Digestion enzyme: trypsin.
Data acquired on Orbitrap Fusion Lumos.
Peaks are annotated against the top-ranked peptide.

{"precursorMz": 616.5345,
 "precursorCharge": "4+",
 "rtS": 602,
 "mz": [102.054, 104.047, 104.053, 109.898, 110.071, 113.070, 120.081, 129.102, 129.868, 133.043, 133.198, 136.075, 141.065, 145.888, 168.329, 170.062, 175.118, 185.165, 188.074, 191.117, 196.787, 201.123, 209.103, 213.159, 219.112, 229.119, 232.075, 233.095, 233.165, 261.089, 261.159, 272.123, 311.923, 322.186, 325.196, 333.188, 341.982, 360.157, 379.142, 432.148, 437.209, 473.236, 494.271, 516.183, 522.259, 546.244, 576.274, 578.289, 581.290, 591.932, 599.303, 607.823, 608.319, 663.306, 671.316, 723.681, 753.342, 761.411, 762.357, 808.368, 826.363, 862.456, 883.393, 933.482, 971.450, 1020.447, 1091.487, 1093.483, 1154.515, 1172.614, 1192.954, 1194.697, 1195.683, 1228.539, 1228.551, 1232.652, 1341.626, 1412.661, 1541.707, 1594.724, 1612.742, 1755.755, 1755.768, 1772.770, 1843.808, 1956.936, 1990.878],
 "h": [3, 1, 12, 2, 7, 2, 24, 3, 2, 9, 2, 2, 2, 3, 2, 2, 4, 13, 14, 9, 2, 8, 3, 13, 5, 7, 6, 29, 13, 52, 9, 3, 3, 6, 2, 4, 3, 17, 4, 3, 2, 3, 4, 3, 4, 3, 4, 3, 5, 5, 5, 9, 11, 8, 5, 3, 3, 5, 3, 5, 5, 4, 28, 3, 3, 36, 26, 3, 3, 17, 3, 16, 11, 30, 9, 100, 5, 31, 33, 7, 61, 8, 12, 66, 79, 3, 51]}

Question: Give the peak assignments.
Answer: 175.12 is y1 +R; 333.19 is y3 +AS; 576.27 is y5 +NE; 663.31 is y6 +S; 826.36 is y7 +Y; 883.39 is y8 +G; 1020.45 is y9 +H; 1091.49 is y10 +A; 546.24 is y10^2; 1228.55 is y11 +H; 1341.63 is y12 +L; 671.32 is y12^2; 1412.66 is y13 +A; 1541.71 is y14 +E; 1612.74 is y15 +A; 1772.77 is y16 +C(cam); 1843.81 is y17 +A; 1990.88 is y18 +F; 261.09 is b2 +ME; 360.16 is b3 +V; 473.24 is b4 +L; 808.37 is y7-18; 762.36 is y14-18^2; 1594.72 is y15-18; 1755.76 is y16-17; 233.10 is a2; 185.17 is int. VL-28; 191.12 is int. FA-28; 201.12 is int. EV-28; 209.10 is int. HA; 213.16 is int. VL; 219.11 is int. FA; 229.12 is int. EV; 232.08 is int. AC(cam); 233.17 is int. LF-28; 261.16 is int. LF; 272.12 is int. AEA; 322.19 is int. ALH; 379.14 is int. FAC(cam); 102.05 is imm. E; 104.05 is imm. M; 110.07 is imm. H; 120.08 is imm. F; 133.04 is imm. C(cam); 136.08 is imm. Y

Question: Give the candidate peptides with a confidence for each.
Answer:
* MEVLFAC(cam)AEALHAHGYSNEASR (prob. 99%)

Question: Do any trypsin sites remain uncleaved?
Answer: Count: 0.